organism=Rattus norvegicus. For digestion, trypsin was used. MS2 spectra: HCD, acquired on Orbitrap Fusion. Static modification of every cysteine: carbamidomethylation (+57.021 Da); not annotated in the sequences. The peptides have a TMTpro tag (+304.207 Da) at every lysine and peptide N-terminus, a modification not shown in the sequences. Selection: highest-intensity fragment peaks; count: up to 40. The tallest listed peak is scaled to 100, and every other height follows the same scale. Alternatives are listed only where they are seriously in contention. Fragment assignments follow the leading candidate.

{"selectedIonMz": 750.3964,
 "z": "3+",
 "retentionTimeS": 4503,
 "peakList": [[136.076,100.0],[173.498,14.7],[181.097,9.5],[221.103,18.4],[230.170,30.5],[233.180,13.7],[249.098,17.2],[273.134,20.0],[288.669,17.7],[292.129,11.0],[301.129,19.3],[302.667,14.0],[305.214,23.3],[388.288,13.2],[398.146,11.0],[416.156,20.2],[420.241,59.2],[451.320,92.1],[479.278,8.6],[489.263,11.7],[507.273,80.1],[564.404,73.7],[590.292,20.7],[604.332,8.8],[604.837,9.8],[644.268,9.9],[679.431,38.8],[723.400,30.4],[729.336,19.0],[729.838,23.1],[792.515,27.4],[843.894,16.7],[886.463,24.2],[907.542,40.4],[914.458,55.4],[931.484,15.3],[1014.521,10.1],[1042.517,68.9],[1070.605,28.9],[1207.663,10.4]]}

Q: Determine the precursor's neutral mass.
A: Applying (m/z − 1.00728) × 3 yields 2248.167 Da.

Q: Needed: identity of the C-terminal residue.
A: That is lysine (K).

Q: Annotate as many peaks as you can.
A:
- y1, 451.320
- y2, 564.404
- y3, 679.431
- y4, 792.515
- y5, 907.542
- y6, 1070.605
- y7, 1207.663
- b1, 420.241
- b2, 507.273
- b3, 604.332
- b5, 914.458
- b6, 1042.517
- b7²⁺, 590.292
- b9²⁺, 729.336
- b2-H2O, 489.263
- a2, 479.278
- a5, 886.463
- a6, 1014.521
- internal HY-CO, 273.134
- internal YQ, 292.129
- internal HY, 301.129
- internal HYD, 416.156
- Imm-Y, 136.076
- tag ion, 305.214
- b9²⁺ isotope, 729.838

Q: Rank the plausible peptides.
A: DSPFYQHYDLDLK 99%

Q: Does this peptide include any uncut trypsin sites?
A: Count: 0.

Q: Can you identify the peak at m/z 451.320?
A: You are looking at y1 at m/z 451.320, which corresponds to the last residue (K), charge 1+.

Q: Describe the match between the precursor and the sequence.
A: theoretical_mz=750.3960; error=+0.6 ppm.